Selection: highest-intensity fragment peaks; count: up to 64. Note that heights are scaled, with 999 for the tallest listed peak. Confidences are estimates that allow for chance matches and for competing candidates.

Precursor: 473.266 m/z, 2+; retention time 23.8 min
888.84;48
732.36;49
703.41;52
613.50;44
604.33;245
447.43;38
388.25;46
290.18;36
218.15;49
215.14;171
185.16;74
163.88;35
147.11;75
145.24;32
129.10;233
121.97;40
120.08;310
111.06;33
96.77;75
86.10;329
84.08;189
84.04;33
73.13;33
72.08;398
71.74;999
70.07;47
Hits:
- ELVSEGIAK | firm
Modifications: none
Explained intensity: 49%
Cleavages seen: 5 of 8
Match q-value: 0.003
Protein match: Isoaspartyl peptidase/L-asparaginase (Asrgl1, Q8VI04)
Position in protein: 44-52
Organism: Rattus norvegicus
Precursor neutral mass: 944.517 Da
Residues the ladder does not order: E1-L2, S4-E5, G6-I7
Marked peaks: 72.08 V immonium, 84.04 E-H2O immonium, 84.08 K-NH3 immonium, 86.10 L/I immonium, 129.10 y1-H2O, 147.11 y1, 215.14 a2, 218.15 y2, 388.25 y4, 604.33 y6, 703.41 y7

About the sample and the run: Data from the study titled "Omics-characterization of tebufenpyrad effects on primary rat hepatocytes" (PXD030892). Species: Rattus norvegicus. The digest was prepared with trypsin. Mass spectrometer: Q Exactive.